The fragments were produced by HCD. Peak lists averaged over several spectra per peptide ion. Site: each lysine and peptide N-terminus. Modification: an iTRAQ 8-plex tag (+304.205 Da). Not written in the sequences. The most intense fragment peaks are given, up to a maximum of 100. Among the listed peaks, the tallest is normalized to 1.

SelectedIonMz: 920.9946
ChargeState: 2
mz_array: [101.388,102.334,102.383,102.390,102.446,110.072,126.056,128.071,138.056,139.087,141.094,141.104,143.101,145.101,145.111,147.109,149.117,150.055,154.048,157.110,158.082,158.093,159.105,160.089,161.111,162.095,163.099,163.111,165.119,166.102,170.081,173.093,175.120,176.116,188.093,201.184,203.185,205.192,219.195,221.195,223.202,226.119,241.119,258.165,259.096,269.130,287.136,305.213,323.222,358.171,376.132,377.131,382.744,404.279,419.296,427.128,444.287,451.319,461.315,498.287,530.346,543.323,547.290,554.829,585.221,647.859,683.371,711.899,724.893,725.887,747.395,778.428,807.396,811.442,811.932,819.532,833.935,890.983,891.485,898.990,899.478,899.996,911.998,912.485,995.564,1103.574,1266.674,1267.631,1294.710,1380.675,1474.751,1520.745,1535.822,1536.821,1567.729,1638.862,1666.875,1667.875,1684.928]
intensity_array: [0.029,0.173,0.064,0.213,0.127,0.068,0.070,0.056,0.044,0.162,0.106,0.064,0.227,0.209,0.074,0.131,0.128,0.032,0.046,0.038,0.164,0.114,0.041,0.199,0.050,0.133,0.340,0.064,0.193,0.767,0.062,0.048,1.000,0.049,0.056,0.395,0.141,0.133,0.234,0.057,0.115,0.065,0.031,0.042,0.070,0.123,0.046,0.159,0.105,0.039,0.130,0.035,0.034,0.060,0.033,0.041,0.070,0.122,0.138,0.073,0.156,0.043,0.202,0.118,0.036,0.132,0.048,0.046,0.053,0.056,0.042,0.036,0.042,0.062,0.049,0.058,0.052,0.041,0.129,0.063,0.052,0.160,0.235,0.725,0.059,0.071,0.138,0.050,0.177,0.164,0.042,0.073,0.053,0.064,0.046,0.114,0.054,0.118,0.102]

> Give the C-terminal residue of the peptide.
The residue is arginine (R).

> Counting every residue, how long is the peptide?
It contains 14 residues.

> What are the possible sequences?
RNYGSLIGEATAER (0.99)

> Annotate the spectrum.
mz,ion
157.11,y1-18
158.09,y1-17
175.12,y1
287.14,y2-17
305.21,whole tag
358.17,y3-17
461.32,b1
547.29,y5
554.83,b7^2
647.86,b9^2
683.37,b10^2
724.89,b11-18^2
778.43,b4-17
833.94,b13^2
912.00,parent-18^2
912.49,parent-17^2
995.56,b6
1103.57,y11
1294.71,b9
1380.68,y13
1638.86,a13
1666.88,b13

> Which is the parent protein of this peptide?
Cell shape-determining protein MreB (mreB, P0A9X4), residues 204 to 217.

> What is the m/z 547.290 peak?
The m/z 547.290 peak is y5, meaning the last 5 residues (ATAER), charge 1+.

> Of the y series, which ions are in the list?
y1, y5, y11 and y13.

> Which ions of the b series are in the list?
b1, b6, b7, b9, b10 and b13.